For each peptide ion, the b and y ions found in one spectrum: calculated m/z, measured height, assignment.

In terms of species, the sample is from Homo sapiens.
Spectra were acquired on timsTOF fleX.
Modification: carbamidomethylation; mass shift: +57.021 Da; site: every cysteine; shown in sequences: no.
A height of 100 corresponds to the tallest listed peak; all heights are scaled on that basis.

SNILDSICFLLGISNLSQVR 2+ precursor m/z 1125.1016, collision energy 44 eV
<p m="428.2504" h="62"/> "b4"
<p m="489.2780" h="50"/> "y4"
<p m="716.4050" h="74"/> "y6"
<p m="743.3934" h="47"/> "b7"
<p m="803.4370" h="100"/> "y7"
<p m="903.4241" h="25"/> "b8"
<p m="916.5211" h="83"/> "y8"
<p m="973.5425" h="82"/> "y9"
<p m="1086.6266" h="34"/> "y10"
<p m="1199.7107" h="24"/> "y11"
<p m="1346.7791" h="49"/> "y12"
<p m="1506.8097" h="26"/> "y13"

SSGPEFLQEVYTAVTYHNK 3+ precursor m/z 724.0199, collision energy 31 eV
<p m="398.2146" h="11"/> "y3"
<p m="458.1881" h="30"/> "b5"
<p m="467.2431" h="8"/> "y8^2"
<p m="548.7747" h="54"/> "y9^2"
<p m="561.2780" h="27"/> "y4"
<p m="605.2566" h="29"/> "b6"
<p m="662.3256" h="23"/> "y5"
<p m="662.8303" h="57"/> "y11^2"
<p m="718.3406" h="100"/> "b7"
<p m="726.8595" h="11"/> "y12^2"
<p m="761.3940" h="27"/> "y6"
<p m="783.4016" h="51"/> "y13^2"
<p m="832.4312" h="64"/> "y7"
<p m="856.9358" h="28"/> "y14^2"
<p m="921.4570" h="19"/> "y15^2"
<p m="933.4789" h="10"/> "y8"
<p m="969.9835" h="16"/> "y16^2"
<p m="975.4418" h="38"/> "b9"
<p m="998.4942" h="26"/> "y17^2"
<p m="1042.0101" h="31"/> "y18^2"
<p m="1074.5103" h="24"/> "b10"
<p m="1096.5422" h="5"/> "y9"
<p m="1324.6532" h="40"/> "y11"

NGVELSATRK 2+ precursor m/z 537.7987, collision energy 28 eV
<p m="271.1401" h="100"/> "b3"
<p m="303.2139" h="56"/> "y2"
<p m="400.1827" h="42"/> "b4"
<p m="475.2987" h="66"/> "y4"
<p m="513.2667" h="66"/> "b5"
<p m="562.3307" h="54"/> "y5"
<p m="600.2988" h="49"/> "b6"
<p m="675.4148" h="8"/> "y6"
<p m="804.4574" h="32"/> "y7"
<p m="903.5258" h="9"/> "y8"
<p m="928.4847" h="18"/> "b9"
<p m="960.5472" h="20"/> "y9"

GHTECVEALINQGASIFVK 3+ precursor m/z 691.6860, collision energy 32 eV
<p m="393.2496" h="38"/> "y3"
<p m="407.1634" h="81"/> "b7^2"
<p m="442.6820" h="8"/> "b8^2"
<p m="482.2665" h="91"/> "y9^2"
<p m="506.3337" h="25"/> "y4"
<p m="555.7661" h="47"/> "b10^2"
<p m="593.3657" h="40"/> "y5"
<p m="664.4028" h="54"/> "y6"
<p m="676.8168" h="58"/> "b12^2"
<p m="684.2770" h="40"/> "b6"
<p m="705.3275" h="36"/> "b13^2"
<p m="721.4243" h="47"/> "y7"
<p m="813.3196" h="51"/> "b7"
<p m="849.4829" h="52"/> "y8"
<p m="884.3567" h="52"/> "b8"
<p m="963.5258" h="100"/> "y9"
<p m="997.4407" h="35"/> "b9"
<p m="1076.6099" h="34"/> "y10"
<p m="1110.5248" h="17"/> "b10"

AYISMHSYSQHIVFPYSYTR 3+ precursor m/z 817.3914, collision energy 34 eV
<p m="348.1918" h="35"/> "b3"
<p m="435.2238" h="51"/> "b4"
<p m="584.7582" h="67"/> "b10^2"
<p m="641.8326" h="30"/> "y10^2"
<p m="653.2877" h="38"/> "b11^2"
<p m="703.3232" h="35"/> "b6"
<p m="705.8619" h="33"/> "y11^2"
<p m="709.8297" h="98"/> "b12^2"
<p m="759.3639" h="70"/> "b13^2"
<p m="786.3781" h="50"/> "y6"
<p m="832.8981" h="71"/> "b14^2"
<p m="933.4465" h="100"/> "y7"
<p m="942.9550" h="36"/> "y15^2"
<p m="953.4186" h="18"/> "b8"
<p m="1006.4722" h="48"/> "b17^2"
<p m="1008.4753" h="38"/> "y16^2"
<p m="1032.5149" h="36"/> "y8"
<p m="1051.9913" h="40"/> "y17^2"
<p m="1108.5333" h="64"/> "y18^2"
<p m="1145.5990" h="21"/> "y9"
<p m="1168.5092" h="53"/> "b10"
<p m="1282.6578" h="48"/> "y10"
<p m="1418.6521" h="38"/> "b12"